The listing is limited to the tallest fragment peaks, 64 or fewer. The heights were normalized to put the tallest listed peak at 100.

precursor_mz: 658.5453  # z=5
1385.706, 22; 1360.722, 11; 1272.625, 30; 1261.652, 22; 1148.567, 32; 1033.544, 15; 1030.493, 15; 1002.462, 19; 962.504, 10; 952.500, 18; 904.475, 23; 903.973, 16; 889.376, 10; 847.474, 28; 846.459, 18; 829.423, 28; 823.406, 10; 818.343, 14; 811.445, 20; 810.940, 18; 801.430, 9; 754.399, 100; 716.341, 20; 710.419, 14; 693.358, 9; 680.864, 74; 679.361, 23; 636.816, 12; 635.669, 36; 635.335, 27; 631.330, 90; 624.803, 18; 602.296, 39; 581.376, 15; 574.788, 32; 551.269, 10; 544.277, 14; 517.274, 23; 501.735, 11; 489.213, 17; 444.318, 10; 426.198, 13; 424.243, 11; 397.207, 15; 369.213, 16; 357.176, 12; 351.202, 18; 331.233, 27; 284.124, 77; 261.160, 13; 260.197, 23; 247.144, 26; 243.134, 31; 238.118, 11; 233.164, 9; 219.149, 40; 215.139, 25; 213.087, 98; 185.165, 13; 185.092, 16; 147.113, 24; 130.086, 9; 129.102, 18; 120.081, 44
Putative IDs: {"LENSLGGIKDMGGLPDALFVIDADHEHIAIK": "almost certain, 99%"}
Formula: C146H234N38O46S
Precursor mass error: +1.2 ppm
Explained intensity: 81%
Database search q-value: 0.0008
From protein: Small ribosomal subunit protein uS2 (rpsB, P0A7V2)
Protein positions: 144-174
Species: Escherichia coli
Precursor neutral mass: 3287.690 Da
Peaks accounted for:
  147.113 y1+ +K
  260.197 y2+ +I
  331.233 y3+ +A
  444.318 y4+ +I
  581.376 y5+ +H
  710.419 y6+ +E
  847.474 y7+ +H
  424.243 y7++
  962.504 y8+ +D
  1033.544 y9+ +A
  517.274 y9++
  1148.567 y10+ +D
  574.788 y10++
  1261.652 y11+ +I
  631.330 y11++
  1360.722 y12+ +V
  680.864 y12++
  754.399 y13++ +F
  810.940 y14++ +L
  846.459 y15++ +A
  903.973 y16++ +D
  952.500 y17++ +P
  635.335 y17+++
  243.134 b2+ +LE
  357.176 b3+ +N
  1272.625 b13+
  636.816 b13++
  1385.706 b14+ +L
  693.358 b14++
  129.102 y1-H2O+
  130.086 y1-NH3+
  426.198 b4-H2O+
  215.139 a2+
  185.092 PD-CO internal
  213.087 PD internal
  219.149 FV-CO internal
  233.164 LF-CO internal
  247.144 FV internal
  261.160 LF internal
  284.124 PDA internal
  397.207 LPDA internal
  544.277 PDALF internal
  120.081 immonium F
  635.669 y17+++ M+1
  811.445 y14++ M+1
  904.475 y16++ M+1

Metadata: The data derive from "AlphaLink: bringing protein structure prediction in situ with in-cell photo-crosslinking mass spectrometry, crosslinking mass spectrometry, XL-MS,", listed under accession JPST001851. The sample was sourced from Escherichia coli. Experimental condition: run type: fraction series; strain: K12; material: cells; treatment: photo-leucine labelling and in-cell UV crosslinking; dose: 0.75 mM photo-leucine; time: 22 h growth; medium: M9 minimal medium with 0.2% glucose; extract: membrane fraction, crosslinked peptides enriched by SCX and SEC; fraction: SCX20_SEC6. Peptides were generated by digestion with trypsin. Recorded on Orbitrap Fusion Lumos.